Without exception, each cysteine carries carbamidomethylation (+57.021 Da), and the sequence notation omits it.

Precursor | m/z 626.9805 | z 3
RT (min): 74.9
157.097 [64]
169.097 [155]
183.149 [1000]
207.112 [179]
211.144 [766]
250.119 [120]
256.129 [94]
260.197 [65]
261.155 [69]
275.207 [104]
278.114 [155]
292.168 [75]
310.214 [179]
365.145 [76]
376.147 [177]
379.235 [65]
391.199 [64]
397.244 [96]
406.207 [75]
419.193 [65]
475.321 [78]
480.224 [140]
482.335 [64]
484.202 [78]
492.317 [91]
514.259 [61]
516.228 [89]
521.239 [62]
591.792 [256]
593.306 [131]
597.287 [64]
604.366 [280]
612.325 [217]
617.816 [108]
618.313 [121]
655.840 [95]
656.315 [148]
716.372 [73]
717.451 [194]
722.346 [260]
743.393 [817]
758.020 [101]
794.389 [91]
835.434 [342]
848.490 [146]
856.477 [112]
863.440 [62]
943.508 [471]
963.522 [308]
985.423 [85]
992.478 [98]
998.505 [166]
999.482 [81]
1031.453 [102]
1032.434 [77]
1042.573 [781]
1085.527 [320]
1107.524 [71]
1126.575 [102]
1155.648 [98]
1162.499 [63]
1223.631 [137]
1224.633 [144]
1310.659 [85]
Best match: YKNYSPYDMLESIKK (confidence 99%)
Monoisotopic mass: 1877.9233 Da
Precursor error: -1.9 ppm
Backbone bonds with an ion: 11 of 14
Protein match: Annexin (Anxa2, A0A8C2QG32)
Residues: 232-246
Observed mass: 1877.920 Da
Order not shown by the fragments: Y1-K2, S12-I13
Peak annotations: y2 = 275.21; b2 = 292.17; int. NYS = 365.15; b3 = 406.21; y4 = 475.32; b8²⁺ = 516.23; y5 = 604.37; y10²⁺ = 612.33; y11²⁺ = 655.84; b5 = 656.32; y6 = 717.45; y13²⁺ = 794.39; y7 = 848.49; y8 = 963.52; b8 = 1031.45; y9 = 1126.58; b9 = 1162.50; y10 = 1223.63; y10 13C = 1224.63; y11 = 1310.66

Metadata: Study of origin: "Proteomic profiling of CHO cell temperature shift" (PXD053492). Sample source (organism): Cricetulus griseus. The sample: strain: CHO-K1 (monoclonal antibody producing); material: cells; medium: SFM-II; treatment: temperature shift to 31 °C. Digestion: trypsin. The instrument was Orbitrap Eclipse, and the fragmentation method was HCD.